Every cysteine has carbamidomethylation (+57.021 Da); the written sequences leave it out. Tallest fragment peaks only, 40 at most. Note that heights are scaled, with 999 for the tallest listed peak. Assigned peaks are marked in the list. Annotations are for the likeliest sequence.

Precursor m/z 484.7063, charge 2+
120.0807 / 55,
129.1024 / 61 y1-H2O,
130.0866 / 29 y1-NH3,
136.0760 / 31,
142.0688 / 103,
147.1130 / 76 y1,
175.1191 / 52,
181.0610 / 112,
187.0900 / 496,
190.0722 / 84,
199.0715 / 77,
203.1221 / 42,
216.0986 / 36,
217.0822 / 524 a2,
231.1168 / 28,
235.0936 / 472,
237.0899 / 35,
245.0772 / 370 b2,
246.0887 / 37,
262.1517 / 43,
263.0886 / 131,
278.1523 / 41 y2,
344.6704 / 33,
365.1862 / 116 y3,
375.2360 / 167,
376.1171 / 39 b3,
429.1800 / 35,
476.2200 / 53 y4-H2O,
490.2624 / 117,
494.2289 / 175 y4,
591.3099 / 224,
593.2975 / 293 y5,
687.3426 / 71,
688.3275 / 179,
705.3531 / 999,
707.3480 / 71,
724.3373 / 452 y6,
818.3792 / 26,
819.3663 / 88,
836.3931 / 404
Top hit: DEMVESMK
Conf.: 99%
Mods: none
Error: -1.1 ppm
Cleavages seen: 6 of 7
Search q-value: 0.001
Source protein: 14-3-3 protein epsilon (Ywhae, P62259)
Precursor neutral mass: 967.398 Da
Termini: one end was not made by the enzyme
Order not shown by the fragments: D1-E2

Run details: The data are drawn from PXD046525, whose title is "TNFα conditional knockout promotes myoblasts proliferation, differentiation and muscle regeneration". Source species: Mus musculus. Nuclear/cytoplasmic protein kit extraction, sonication, acetone precipitation, trypsin digestion, DTT/IAA; nanoLC (EASY-nLC 1200, 25 cm C18, 90 min gradient) on Orbitrap Exploris 480 with FAIMS (-45/-65 V), DDA top-25 HCD. Protein digestion was performed with trypsin. The instrument in this experiment was Orbitrap Exploris 480; ions were fragmented by HCD.